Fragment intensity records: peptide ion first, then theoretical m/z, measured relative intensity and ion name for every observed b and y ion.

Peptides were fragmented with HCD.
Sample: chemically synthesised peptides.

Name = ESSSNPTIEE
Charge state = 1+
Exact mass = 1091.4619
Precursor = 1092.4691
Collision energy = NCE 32
#Peak m/z | I | ion
148.060 | 2 | y1
217.082 | 3 | b2
277.103 | 12 | y2
304.114 | 3 | b3
390.187 | 16 | y3
391.146 | 2 | b4
491.235 | 4 | y4
505.189 | 17 | b5
588.288 | 100 | y5
602.242 | 3 | b6
702.330 | 4 | y6
703.289 | 9 | b7
816.373 | 9 | b8
945.416 | 2 | b9

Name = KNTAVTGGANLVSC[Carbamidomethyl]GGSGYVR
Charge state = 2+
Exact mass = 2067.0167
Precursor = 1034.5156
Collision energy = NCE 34
#Peak m/z | I | ion
175.119 | 24 | y1
243.145 | 21 | b2
514.298 | 14 | b5
855.378 | 21 | y8
942.410 | 56 | y9
1041.478 | 28 | y10
1154.562 | 18 | y11
1396.664 | 17 | y14
1453.685 | 70 | y15
1554.733 | 100 | y16
1653.801 | 54 | y17
1724.839 | 17 | y18

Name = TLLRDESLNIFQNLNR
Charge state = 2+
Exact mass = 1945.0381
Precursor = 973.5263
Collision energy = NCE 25
#Peak m/z | I | ion
175.119 | 53 | y1
215.139 | 20 | b2
484.324 | 24 | b4
516.289 | 19 | y4
599.351 | 66 | b5
728.394 | 84 | b6
791.416 | 49 | y6
829.449 | 16 | b14^2
866.460 | 16 | y14^2
904.500 | 15 | y7
928.510 | 21 | b8
1018.543 | 22 | y8
1042.553 | 19 | b9
1155.637 | 27 | b10
1218.659 | 100 | y10
1302.705 | 26 | b11
1347.702 | 73 | y11
1430.764 | 19 | b12
1462.729 | 41 | y12
1771.934 | 32 | b15

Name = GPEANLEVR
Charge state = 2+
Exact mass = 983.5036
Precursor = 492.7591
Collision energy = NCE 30
#Peak m/z | I | ion
155.081 | 53 | b2
175.119 | 17 | y1
274.187 | 20 | y2
284.124 | 32 | b3
355.161 | 9 | b4
403.230 | 29 | y3
464.248 | 31 | y8^2
469.204 | 2 | b5
516.314 | 37 | y4
582.288 | 1 | b6
630.357 | 68 | y5
701.394 | 100 | y6
830.437 | 80 | y7

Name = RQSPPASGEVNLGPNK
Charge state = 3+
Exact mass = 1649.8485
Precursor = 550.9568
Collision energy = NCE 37
#Peak m/z | I | ion
131.081 | 1 | y2^2
147.113 | 13 | y1
186.603 | 3 | b3^2
235.130 | 48 | b4^2
261.156 | 11 | y2
283.656 | 19 | b5^2
285.167 | 14 | b2
319.174 | 2 | b6^2
358.208 | 43 | y3
362.690 | 4 | b7^2
371.216 | 2 | y7^2
372.199 | 100 | b3
391.201 | 2 | b8^2
415.230 | 95 | y4
455.723 | 6 | b9^2
469.252 | 9 | b4
528.314 | 33 | y5
566.305 | 3 | b5
618.820 | 2 | b12^2
637.342 | 58 | b6
642.357 | 52 | y6
724.374 | 23 | b7
741.425 | 32 | y7
781.395 | 30 | b8
870.468 | 8 | y8
910.438 | 53 | b9
927.489 | 17 | y9
1009.506 | 3 | b10
1014.521 | 15 | y10
1085.559 | 4 | y11
1123.549 | 7 | b11
1182.611 | 2 | y12

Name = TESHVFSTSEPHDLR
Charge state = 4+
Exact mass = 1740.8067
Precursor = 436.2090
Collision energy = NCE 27
#Peak m/z | I | ion
175.119 | 5 | y1
228.098 | 2 | b4^2
231.098 | 13 | b2
270.648 | 14 | y4^2
277.632 | 4 | b5^2
288.203 | 48 | y2
319.174 | 100 | y5^2
383.696 | 2 | y6^2
396.860 | 2 | y10^3
403.230 | 21 | y3
427.212 | 24 | y7^2
455.188 | 20 | b4
475.569 | 22 | y12^3
477.736 | 21 | y8^2
504.579 | 69 | y13^3
521.252 | 39 | y9^2
540.289 | 18 | y4
547.594 | 40 | y14^3
554.257 | 13 | b5
594.786 | 38 | y10^2
637.342 | 77 | y5
644.320 | 15 | y11^2
701.325 | 2 | b6
766.384 | 11 | y6
788.357 | 4 | b7
853.416 | 17 | y7
954.464 | 7 | y8
1041.496 | 9 | y9